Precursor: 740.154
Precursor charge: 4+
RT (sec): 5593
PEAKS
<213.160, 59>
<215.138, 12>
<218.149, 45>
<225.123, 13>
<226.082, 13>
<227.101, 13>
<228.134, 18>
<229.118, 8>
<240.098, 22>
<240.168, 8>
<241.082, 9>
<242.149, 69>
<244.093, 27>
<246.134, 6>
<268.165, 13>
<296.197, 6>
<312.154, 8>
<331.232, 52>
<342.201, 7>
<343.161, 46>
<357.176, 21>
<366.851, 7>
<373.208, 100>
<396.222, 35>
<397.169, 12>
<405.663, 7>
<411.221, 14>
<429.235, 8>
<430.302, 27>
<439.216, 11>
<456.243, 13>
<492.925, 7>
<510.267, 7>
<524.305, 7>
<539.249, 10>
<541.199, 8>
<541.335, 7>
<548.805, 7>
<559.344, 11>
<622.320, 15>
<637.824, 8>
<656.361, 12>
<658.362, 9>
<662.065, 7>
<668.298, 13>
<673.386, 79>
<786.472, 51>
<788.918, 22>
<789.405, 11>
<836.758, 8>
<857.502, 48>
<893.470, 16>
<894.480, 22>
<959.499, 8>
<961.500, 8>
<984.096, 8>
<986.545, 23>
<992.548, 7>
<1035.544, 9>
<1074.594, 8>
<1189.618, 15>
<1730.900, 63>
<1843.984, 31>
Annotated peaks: 218.149: y2 | 331.232: y3 | 430.302: y4 | 559.344: y5 | 673.386: y6 | 786.472: y7 | 857.502: y8 | 986.545: y9 | 213.160: b2 | 342.201: b3 | 429.235: b4 | 656.361: b6 | 788.918: b14++ | 1730.900: b16 | 1843.984: b17 | 541.335: y5-H2O | 548.805: y10-H2O++ | 411.221: b4-H2O | 524.305: b5-H2O | 226.082: internal NE-H2O | 227.101: internal EP | 228.134: internal LN | 229.118: internal EV | 242.149: internal LQ | 244.093: internal NE | 268.165: internal PGL | 343.161: internal NEV | 357.176: internal LNE | 396.222: internal PGLQ | 456.243: internal LNEV
Potential peptides:
1) VIESLNNGKIHLEEPGLQEALNEVIAK (99%)
Formula: C130H217N35O43
Explained intensity: 67%
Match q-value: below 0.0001
Protein match: Nucleotide sugar dehydrogenase family protein (BG04_3410, A0A0B6ADF6)
Protein positions: 35-61
Residues whose order the peaks leave open: V1-I2, L5-N6, N7-E14, P15-G16, A26-K27

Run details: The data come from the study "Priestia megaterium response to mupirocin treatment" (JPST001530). Derived from Priestia megaterium NBRC 15308 = ATCC 14581. The sample: strain: NBRC 15308 (ATCC 14581). The proteins underwent trypsin digestion. Mass spectrometer used: Q Exactive.